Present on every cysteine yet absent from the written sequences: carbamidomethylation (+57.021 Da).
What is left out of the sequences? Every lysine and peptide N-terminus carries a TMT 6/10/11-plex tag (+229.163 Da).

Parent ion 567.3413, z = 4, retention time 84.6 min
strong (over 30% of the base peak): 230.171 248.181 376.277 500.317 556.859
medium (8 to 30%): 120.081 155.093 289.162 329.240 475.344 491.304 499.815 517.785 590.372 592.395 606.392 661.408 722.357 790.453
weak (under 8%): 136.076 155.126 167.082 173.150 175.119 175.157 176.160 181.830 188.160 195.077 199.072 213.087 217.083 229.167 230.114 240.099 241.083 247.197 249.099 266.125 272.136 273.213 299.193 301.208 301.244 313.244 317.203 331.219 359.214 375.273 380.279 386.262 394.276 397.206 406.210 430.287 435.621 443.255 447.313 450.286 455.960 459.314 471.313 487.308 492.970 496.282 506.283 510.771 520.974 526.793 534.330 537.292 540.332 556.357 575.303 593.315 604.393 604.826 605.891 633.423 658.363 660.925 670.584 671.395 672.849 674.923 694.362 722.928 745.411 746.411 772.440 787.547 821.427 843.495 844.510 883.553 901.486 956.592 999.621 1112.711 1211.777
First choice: VTKPDLVHQEAVDK (0.99)
Modifications: only the fixed ones | Monoisotopic mass: 2265.3301 Da | Mass error: +2.6 ppm | Intensity explained: 54% | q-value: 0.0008 | Protein's organism: Mus musculus | Neutral mass: 2265.336 Da
Peak identities: y1 +K = 376.28 | y2 +D = 491.30 | y3 +V = 590.37 | y4 +A = 661.41 | y5 +E = 790.45 | b1 +V = 329.24 | b2 +T = 430.29 | b3 +K = 787.55 | b3^2 = 394.28 | b5 +PD = 999.62 | b5^2 = 500.32 | b6 +L = 1112.71 | b6^2 = 556.86 | b7 +V = 1211.78 | b7^2 = 606.39 | b8^2 +H = 674.92 | b8^3 = 450.29 | b9^3 +Q = 492.97 | y5-H2O = 772.44 | y6-NH3 = 901.49 | a1 = 301.24 | internal PD = 213.09 | internal HQ = 266.13 | internal TK = 459.31 | internal TKPD = 671.40 | cleaved tag = 230.17

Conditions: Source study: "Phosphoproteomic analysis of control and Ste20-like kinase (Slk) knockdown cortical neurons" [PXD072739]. The sample was prepared from Mus musculus. Experimental condition: material: cultured cortical neurons; time: 14-15 days in vitro; medium: Basal Medium Eagle with B-27, FBS, glucose, L-glutamine; extract: phosphopeptide enrichment; mixed conditions: control vector (channels 126-128C) and Slk knockdown shRNA (channels 129N-131). The digesting enzyme was trypsin. The instrument in this experiment was Q Exactive; ions were fragmented by HCD.